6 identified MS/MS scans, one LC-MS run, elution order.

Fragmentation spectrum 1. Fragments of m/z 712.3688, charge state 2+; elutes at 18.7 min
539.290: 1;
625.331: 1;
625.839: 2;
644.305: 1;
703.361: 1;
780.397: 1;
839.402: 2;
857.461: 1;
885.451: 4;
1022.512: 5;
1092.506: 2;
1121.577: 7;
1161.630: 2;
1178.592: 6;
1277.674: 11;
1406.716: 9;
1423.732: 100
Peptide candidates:
1. FDRPQQLHVGVQ	almost certain, 99%
PTMs: none
Formula: C63H98N20O18
Protein: Ubiquitin-activating enzyme E1 1 (PDIGIT_LOCUS1867, A0A9W4U4U1)
Precursor neutral mass: 1422.723 Da
Order not shown by the fragments: F1-D2, R3-Q5, Q6-L7
Peak identities:
- y(5), 539.29
- y(10), 1161.63
- b(5), 644.31
- b(7), 885.45
- b(8), 1022.51
- b(9), 1121.58
- b(10), 1178.59
- b(11), 1277.67
- a(7), 857.46
- prec-H2O^2, 703.36
- prec, 1423.73

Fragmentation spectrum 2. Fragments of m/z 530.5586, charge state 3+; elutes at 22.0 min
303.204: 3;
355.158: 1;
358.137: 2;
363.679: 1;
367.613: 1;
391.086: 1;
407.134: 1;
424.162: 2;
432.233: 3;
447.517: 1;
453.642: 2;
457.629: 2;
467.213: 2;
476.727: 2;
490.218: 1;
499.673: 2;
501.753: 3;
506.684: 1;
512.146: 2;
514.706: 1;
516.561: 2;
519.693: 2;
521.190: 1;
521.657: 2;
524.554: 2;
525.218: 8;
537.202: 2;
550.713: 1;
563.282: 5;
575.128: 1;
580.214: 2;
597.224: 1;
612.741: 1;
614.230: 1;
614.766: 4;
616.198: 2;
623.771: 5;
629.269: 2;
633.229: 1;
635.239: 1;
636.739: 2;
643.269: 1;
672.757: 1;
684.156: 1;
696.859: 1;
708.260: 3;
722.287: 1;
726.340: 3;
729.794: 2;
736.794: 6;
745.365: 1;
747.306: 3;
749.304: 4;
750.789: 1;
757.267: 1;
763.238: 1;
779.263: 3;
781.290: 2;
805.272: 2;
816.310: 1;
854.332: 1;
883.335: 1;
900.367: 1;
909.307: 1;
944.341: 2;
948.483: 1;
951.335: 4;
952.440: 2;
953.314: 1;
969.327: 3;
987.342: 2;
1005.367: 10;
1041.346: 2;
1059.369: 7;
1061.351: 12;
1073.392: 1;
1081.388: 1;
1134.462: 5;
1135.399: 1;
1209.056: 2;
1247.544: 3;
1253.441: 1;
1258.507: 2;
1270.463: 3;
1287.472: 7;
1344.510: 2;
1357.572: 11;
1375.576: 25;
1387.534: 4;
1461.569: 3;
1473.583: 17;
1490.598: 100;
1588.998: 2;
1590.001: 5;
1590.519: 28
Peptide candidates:
1. VDELKPEYMEVGK with an iron(III) ion in place of three protons (+52.911 Da); the site is not settled	highly likely, 90%
Protein: Guanine nucleotide-binding protein subunit beta-like protein (PDIGIT_LOCUS3301, A0A9W4U5K9)
Precursor neutral mass: 1588.654 Da
Peak identities:
- y(3), 303.20
- y(5), 563.28
- y(6), 726.34
- y(6)^2, 363.68
- y(8), 1005.37
- y(10)^2, 623.77
- y(11), 1375.58
- y(12), 1490.60
- b(10), 1287.47
- b(12)^2, 722.29
- y(6)-NH3^2, 355.16
- y(8)-H2O, 987.34
- y(10)-H2O^2, 614.77
- y(11)-H2O, 1357.57
- y(12)-NH3, 1473.58
- y(12)-H2O^2, 736.79
- b(7)-NH3^2, 424.16
- b(10)-NH3, 1270.46
- b(10)-H2O^2, 635.24
- prec-H2O^3, 524.55
- internal LKPE(fe), 521.19

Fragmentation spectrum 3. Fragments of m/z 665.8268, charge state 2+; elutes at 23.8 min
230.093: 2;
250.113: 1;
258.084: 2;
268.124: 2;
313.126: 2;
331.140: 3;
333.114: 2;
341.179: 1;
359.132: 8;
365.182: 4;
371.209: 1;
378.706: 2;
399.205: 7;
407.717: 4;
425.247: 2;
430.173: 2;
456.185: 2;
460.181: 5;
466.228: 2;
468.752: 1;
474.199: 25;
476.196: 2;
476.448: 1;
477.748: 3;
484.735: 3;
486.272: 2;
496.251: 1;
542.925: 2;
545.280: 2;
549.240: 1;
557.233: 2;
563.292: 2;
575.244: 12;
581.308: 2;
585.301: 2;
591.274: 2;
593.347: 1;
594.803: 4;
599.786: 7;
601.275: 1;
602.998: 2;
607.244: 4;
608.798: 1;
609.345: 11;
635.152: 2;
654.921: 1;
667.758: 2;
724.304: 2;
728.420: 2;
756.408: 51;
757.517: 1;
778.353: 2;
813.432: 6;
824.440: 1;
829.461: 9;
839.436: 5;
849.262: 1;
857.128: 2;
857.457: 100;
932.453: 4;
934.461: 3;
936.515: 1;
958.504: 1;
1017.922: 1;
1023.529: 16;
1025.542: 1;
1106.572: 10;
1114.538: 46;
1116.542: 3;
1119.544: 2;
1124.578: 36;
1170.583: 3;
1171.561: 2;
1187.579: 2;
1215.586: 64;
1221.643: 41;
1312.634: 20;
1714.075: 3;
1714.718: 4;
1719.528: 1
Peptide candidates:
1. RGGQPLFTPC(cam)TP	almost certain, 99%
PTMs: carbamidomethylation on C10
Formula: C58H91N17O17S
Protein: C-1-tetrahydrofolate synthase, cytoplasmic (PDIGIT_LOCUS15398, A0A9W4UXH0)
Precursor neutral mass: 1329.639 Da
Order not shown by the fragments: R1-Q4, P9-C10
Peak identities:
- y(4), 474.20
- y(5), 575.24
- y(8), 932.45
- b(4), 399.21
- b(5), 496.25
- b(6), 609.35
- b(7), 756.41
- b(7)^2, 378.71
- b(8), 857.46
- b(10), 1114.54
- b(11), 1215.59
- y(3)-H2O, 359.13
- y(4)-H2O, 456.19
- y(5)-H2O, 557.23
- b(8)-H2O, 839.44
- b(9)-H2O^2, 468.75
- b(11)-NH3^2, 599.79
- a(7), 728.42
- a(8), 829.46
- internal TPC(cam)T, 460.18

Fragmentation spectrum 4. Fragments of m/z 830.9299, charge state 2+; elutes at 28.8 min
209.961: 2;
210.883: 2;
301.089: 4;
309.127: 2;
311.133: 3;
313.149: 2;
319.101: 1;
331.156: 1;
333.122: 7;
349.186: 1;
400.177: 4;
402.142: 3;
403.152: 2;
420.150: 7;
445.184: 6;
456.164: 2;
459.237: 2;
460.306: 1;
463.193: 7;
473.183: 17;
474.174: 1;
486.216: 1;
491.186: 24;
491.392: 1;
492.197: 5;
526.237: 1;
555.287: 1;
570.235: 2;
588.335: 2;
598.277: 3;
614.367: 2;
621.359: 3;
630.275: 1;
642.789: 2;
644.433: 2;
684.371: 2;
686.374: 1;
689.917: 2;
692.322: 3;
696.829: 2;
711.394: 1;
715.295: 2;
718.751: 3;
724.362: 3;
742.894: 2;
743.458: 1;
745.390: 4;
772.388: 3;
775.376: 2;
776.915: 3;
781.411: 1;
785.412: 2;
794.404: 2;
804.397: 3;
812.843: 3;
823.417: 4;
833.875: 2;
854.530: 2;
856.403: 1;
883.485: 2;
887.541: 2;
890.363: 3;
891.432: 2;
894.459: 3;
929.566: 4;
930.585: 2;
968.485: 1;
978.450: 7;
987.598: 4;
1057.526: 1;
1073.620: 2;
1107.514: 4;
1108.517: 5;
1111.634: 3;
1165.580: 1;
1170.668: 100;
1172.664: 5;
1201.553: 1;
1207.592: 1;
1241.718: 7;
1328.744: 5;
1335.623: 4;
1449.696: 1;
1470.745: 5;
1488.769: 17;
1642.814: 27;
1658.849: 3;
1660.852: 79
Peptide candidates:
1. TAC(cam)SAPSGGEVALTVLK	almost certain, 99%
PTMs: carbamidomethylation on C3
Formula: C70H121N19O25S
Protein: Glutathione hydrolase (PDIGIT_LOCUS14827, A0A9W4UVT7)
Precursor neutral mass: 1659.845 Da
Order not shown by the fragments: T1-A2, S7-G8, G9-V11, A12-L13, T14-K17
Peak identities:
- y(4), 460.31
- y(6), 644.43
- y(9), 929.57
- y(11), 1073.62
- y(12), 1170.67
- y(13), 1241.72
- y(13)^2, 621.36
- y(14), 1328.74
- y(15), 1488.77
- b(3), 333.12
- b(4), 420.15
- b(5), 491.19
- b(13), 1201.55
- y(8)-H2O, 854.53
- y(15)-H2O, 1470.75
- b(4)-H2O, 402.14
- b(5)-H2O, 473.18
- b(6)-H2O, 570.24
- a(5), 463.19
- prec, 1660.85
- internal APSG, 313.15

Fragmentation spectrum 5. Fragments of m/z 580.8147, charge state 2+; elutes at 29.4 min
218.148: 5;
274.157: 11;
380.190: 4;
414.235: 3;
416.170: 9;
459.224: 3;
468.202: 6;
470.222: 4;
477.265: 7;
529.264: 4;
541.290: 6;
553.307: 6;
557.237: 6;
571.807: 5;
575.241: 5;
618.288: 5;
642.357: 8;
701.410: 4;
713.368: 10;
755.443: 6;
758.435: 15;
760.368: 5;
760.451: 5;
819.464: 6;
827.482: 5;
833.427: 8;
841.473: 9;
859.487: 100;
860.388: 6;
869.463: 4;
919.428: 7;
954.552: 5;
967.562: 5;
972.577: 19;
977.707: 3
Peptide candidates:
1. MGITGDAIKALA	highly likely, 90%
PTMs: none
Formula: C50H89N13O16S
Protein: Cytochrome P450 (PDIGIT_LOCUS1689, A0A9W4XED7)
Precursor neutral mass: 1159.615 Da
Order not shown by the fragments: M1-G2, A7-A12
Peak identities:
- y(7), 701.41
- y(8), 758.44
- y(9), 859.49
- y(10), 972.58
- b(6), 575.24
- y(9)-H2O, 841.47
- y(10)-H2O, 954.55
- b(6)-H2O, 557.24
- b(9)-H2O, 869.46
- a(3), 274.16
- prec-H2O^2, 571.81

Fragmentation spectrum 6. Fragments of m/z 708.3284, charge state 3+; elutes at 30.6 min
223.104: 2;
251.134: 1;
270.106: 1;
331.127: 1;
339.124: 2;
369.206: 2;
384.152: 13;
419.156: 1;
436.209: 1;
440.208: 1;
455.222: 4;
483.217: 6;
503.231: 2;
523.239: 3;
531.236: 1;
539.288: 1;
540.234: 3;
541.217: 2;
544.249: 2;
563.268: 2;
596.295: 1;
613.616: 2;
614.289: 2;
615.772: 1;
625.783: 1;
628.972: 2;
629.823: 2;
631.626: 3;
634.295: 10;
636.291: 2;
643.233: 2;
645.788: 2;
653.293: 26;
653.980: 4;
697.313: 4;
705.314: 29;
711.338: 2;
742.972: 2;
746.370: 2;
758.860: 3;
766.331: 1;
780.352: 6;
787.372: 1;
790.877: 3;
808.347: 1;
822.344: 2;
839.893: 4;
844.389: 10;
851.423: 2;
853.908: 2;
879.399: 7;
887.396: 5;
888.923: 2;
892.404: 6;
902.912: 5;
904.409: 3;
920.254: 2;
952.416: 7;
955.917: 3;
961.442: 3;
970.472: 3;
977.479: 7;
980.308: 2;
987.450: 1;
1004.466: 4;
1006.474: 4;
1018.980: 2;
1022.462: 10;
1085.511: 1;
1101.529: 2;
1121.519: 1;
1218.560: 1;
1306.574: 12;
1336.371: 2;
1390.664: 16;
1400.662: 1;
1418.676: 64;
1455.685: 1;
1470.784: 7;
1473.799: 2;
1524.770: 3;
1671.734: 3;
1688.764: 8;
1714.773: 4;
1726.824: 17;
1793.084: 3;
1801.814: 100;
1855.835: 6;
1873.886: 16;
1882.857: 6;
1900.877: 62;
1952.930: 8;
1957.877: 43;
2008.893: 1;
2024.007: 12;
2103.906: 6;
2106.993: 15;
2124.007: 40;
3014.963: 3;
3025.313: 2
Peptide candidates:
1. SVEMHHTSLPEGLPGDNVGF	almost certain, 99%
PTMs: none
Formula: C92H139N25O31S
Precursor neutral mass: 2121.963 Da
Order not shown by the fragments: S1-E3, M4-T7, S8-L9, E11-G12, P14-D16
Peak identities:
- y(2), 223.10
- y(4), 436.21
- y(7), 705.31
- y(10), 1004.47
- y(11), 1101.53
- y(17)^2, 904.41
- b(7), 822.34
- b(9), 1022.46
- b(12)^2, 653.29
- b(13), 1418.68
- b(16)^2, 844.39
- b(17), 1801.81
- b(18), 1900.88
- b(19), 1957.88
- y(10)-NH3, 987.45
- b(11)-H2O^2, 615.77
- b(13)-H2O, 1400.66
- b(17)-H2O^2, 892.40
- b(18)-H2O, 1882.86
- a(13), 1390.66
- internal PGD, 270.11
- internal PGDNV, 483.22
- internal PGDNVG, 540.23

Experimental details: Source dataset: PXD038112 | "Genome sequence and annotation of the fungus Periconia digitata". Organism(s): Periconia digitata. Mycelium ground in liquid nitrogen, sequential Tris/NaCl/urea/guanidine extraction, reduction, alkylation, trypsin digestion, C18 cleanup; nanoUHPLC timsTOF Pro PASEF DDA, Aurora C18 column, 57 min gradient. Experimental condition: strain: Y3 (CNCM I-4278); material: mycelium. The protease here was trypsin. Data were collected on timsTOF Pro.